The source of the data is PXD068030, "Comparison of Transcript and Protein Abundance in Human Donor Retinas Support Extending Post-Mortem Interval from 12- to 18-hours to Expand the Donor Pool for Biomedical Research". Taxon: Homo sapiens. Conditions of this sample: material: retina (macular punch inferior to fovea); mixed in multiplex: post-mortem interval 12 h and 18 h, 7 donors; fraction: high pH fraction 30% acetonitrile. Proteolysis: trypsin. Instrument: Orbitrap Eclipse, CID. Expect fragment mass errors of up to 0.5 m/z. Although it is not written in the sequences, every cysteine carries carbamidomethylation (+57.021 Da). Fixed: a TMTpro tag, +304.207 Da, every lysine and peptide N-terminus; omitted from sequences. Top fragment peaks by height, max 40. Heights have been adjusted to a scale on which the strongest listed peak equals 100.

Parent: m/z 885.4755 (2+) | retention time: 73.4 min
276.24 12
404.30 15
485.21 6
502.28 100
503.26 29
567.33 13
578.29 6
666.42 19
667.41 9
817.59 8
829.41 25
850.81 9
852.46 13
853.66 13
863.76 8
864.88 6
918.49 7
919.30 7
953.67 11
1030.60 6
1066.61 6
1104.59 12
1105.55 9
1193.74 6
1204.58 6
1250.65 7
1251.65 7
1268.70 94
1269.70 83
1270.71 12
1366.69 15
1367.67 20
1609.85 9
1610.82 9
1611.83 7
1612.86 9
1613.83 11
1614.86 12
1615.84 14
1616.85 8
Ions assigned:
276.24	y2
502.28	y4
817.59	y7
918.49	y8
1104.59	y9
1366.69	y11
404.30	b1
567.33	b2
666.42	b3
852.46	b4
953.67	b5
1066.61	b6
1268.70	b8
485.21	y4-NH3
1250.65	b8-H2O
503.26	y4 isotope
667.41	b3 isotope
1105.55	y9 isotope
1251.65	b8-H2O isotope
1269.70	b8 isotope
Potential peptides:
#1 VYVWTLSDPETR | near certain, 99%
Mods: only the fixed ones
Molecular formula: C75[13C]7H125N17[15N]2O24
Calculated monoisotopic mass: 1768.9320 Da
Matched intensity: 70%
Backbone bonds with an ion: 8 of 11
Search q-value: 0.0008
Observed mass: 1768.936 Da